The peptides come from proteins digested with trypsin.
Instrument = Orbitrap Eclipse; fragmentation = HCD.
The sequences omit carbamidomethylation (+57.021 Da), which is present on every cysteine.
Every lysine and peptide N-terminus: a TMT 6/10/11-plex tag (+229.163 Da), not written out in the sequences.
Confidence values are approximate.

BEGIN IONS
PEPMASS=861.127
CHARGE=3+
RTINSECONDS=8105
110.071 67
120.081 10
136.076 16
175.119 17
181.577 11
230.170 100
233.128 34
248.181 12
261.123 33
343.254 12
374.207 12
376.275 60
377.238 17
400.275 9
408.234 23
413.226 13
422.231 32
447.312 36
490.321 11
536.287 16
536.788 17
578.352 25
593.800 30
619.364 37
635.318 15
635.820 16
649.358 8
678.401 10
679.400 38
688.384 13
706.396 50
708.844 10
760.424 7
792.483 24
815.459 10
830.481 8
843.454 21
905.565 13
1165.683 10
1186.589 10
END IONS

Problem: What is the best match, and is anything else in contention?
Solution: FLESHLDDTEPYLLTMAK
Chance of being right: 99%

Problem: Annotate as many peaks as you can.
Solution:
376.275	y1 +K
447.312	y2 +A
578.352	y3 +M
679.400	y4 +T
792.483	y5 +L
905.565	y6 +L
1165.683	y8 +PY
377.238	b1 +F
490.321	b2 +L
619.364	b3 +E
706.396	b4 +S
843.454	b5 +H
422.231	b5(2+)
536.287	b7(2+) +LD
1186.589	b8 +D
593.800	b8(2+)
708.844	b10(2+) +TE
688.384	b4-18
413.226	b5-18(2+)
635.318	b9-18(2+)
678.401	a4
815.459	a5
233.128	int(PY-28)
261.123	int(PY)
374.207	int(PYL)
110.071	Imm-H
120.081	Imm-F
136.076	Imm-Y
230.170	tag ion
536.788	b7(2+)+i
635.820	b9-18(2+)+i